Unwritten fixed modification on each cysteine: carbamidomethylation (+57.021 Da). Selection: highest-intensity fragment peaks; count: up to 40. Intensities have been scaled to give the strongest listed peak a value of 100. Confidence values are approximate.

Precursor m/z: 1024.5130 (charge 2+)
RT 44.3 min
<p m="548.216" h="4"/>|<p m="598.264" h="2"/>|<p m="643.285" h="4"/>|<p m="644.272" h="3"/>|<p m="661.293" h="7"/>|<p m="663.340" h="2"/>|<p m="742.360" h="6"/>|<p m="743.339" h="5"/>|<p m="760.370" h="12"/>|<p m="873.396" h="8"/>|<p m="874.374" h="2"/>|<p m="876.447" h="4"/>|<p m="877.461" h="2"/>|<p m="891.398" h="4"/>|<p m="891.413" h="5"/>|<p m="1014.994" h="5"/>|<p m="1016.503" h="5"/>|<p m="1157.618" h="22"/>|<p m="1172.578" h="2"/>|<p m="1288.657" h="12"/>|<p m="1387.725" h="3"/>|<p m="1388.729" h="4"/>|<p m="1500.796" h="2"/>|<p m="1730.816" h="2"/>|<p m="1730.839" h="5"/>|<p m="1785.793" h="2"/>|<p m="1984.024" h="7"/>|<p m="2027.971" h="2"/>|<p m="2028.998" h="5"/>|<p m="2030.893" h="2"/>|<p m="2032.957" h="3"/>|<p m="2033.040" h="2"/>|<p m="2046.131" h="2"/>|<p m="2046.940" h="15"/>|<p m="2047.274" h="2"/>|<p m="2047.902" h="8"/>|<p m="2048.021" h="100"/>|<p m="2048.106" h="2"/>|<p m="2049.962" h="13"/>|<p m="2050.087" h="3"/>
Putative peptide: M[Oxidation]QNGTLVMPAINVNDSVTK - 0.90
Modified residues: oxidation on M1
Chemical formula: C85H146N24O30S2
Precursor error: +1.8 ppm
Explained intensity: 69%
Backbone bonds with an ion: 6 of 18
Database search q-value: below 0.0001
From protein: Adenosylhomocysteinase (ahcY, A0A3M7TG64)
Location: 173-191
Organism: Chryseobacterium nematophagum
Precursor neutral mass: 2047.011 Da
Order not fixed by the main ion series: M1-T5, P9-I11, N12-V13, N14-K19
Fragment ions: 663.340: y6, 876.447: y8, 1157.618: y11, 1288.657: y12, 1387.725: y13, 1500.796: y14, 548.216: b5, 661.293: b6, 760.370: b7, 891.413: b8, 1172.578: b11, 643.285: b6-H2O, 644.272: b6-NH3, 742.360: b7-H2O, 743.339: b7-NH3, 873.396: b8-H2O, 874.374: b8-NH3, 2048.021: precursor, 1388.729: y13 iso1

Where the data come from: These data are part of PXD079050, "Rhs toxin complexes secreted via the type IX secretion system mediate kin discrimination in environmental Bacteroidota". Source organism: Chryseobacterium nematophagum. Protein cleavage by trypsin. The spectra were recorded on timsTOF HT.